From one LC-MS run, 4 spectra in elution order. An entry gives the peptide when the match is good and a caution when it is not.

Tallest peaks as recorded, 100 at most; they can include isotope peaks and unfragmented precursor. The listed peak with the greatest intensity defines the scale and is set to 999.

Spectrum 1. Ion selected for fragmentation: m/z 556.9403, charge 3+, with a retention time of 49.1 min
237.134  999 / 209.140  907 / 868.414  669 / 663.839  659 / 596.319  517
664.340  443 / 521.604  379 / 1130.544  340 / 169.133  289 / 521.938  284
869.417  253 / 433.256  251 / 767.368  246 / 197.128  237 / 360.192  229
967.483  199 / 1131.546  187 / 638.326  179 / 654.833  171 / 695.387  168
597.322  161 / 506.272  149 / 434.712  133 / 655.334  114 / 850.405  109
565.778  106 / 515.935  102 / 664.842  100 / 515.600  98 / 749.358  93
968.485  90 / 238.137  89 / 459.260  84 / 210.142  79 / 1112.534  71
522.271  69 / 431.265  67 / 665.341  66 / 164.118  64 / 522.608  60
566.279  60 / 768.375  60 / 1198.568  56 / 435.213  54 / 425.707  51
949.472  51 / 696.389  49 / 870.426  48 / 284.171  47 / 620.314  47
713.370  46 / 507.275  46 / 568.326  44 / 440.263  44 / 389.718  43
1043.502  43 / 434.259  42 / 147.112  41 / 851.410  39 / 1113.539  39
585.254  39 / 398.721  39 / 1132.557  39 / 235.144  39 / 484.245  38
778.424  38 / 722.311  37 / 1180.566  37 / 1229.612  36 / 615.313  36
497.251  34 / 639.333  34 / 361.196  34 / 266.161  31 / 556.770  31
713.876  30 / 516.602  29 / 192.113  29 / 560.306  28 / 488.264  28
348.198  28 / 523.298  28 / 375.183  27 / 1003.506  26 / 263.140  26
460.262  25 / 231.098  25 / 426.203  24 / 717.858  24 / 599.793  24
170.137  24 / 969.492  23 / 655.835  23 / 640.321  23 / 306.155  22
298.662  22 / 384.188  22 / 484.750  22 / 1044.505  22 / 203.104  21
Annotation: nothing assigned
Sequence: no reliable match

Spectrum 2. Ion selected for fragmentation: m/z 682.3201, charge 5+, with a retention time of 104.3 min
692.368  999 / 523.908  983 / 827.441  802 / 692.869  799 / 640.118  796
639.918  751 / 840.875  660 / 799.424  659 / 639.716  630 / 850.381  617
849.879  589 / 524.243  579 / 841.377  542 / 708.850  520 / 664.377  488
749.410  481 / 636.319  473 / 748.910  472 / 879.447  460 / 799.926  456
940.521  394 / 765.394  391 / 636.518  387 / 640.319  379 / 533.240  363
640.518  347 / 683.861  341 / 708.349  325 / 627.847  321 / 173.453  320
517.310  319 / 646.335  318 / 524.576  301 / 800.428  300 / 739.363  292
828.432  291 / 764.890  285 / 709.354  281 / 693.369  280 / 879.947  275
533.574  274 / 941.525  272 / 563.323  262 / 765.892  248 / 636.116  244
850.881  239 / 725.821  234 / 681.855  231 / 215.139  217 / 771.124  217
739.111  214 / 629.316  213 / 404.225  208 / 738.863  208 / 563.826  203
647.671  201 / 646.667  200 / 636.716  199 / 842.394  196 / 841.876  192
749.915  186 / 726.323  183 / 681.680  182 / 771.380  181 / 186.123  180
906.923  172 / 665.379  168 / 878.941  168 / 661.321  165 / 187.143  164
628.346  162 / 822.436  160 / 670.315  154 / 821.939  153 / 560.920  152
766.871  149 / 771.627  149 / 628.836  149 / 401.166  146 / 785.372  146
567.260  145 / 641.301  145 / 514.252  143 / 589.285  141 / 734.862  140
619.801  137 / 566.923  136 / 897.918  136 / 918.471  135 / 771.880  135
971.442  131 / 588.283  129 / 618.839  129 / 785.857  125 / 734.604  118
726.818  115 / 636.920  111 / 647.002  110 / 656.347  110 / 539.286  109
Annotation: nothing assigned
Sequence: no peptide assigned

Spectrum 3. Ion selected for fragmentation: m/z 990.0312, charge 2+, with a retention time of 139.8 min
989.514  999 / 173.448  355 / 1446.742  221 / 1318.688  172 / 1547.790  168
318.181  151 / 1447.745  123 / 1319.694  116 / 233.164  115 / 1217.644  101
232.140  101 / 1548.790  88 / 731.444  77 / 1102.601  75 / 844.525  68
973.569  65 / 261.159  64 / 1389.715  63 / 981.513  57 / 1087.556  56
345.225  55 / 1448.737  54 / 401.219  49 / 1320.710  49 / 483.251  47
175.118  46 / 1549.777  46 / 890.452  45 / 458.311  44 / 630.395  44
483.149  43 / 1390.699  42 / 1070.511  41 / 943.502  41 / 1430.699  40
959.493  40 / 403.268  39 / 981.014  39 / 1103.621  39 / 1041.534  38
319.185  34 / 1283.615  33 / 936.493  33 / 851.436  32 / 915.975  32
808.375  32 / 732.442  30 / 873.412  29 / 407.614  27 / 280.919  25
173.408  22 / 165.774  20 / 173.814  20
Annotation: nothing assigned
Sequence: no peptide assigned
Seems to contain ions of: FIGLTGATDEELTTALIGR [z=2] - y1 175.12, y2 232.14, b2 261.16, b3 318.18, y3 345.23, y4 458.31, y6 630.40, y7 731.44, y8 844.53, y9 973.57, y11 1217.64, y12 1318.69, y13 1389.72, y14 1446.74, y15 1547.79

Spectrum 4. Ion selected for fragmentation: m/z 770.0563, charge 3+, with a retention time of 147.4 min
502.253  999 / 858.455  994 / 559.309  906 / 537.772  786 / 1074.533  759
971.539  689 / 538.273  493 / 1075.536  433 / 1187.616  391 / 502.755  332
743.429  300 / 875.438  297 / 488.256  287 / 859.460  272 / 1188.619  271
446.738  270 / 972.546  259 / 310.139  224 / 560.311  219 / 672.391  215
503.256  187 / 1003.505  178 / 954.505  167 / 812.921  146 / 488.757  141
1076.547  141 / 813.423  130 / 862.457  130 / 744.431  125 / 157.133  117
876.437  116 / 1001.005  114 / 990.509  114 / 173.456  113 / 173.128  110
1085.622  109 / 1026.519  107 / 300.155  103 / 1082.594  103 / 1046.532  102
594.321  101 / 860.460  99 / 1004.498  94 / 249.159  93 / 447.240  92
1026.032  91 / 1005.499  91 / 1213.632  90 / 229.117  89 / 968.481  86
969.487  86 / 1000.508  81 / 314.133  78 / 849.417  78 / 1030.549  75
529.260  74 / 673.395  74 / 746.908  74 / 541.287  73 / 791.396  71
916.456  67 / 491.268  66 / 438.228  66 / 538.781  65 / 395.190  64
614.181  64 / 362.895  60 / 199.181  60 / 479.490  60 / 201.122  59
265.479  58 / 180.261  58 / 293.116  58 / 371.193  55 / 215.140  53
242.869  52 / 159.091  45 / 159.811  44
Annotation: nothing assigned
Sequence: not identified

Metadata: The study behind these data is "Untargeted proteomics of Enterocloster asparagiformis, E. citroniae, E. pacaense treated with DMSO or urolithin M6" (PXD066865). Anaerobic cultures treated 4 h with 50 µM urolithin M6 or DMSO; cells pelleted, PBS-washed, sonicated in Tris/NaCl lysis buffer with protease inhibitors; soluble proteins analysed by untargeted LC-MS/MS on an Orbitrap Fusion. Experimental condition: material: cell lysate; treatment: vehicle (DMSO); time: 4 h. The proteins had been digested by trypsin. Instrument of acquisition: Orbitrap Fusion.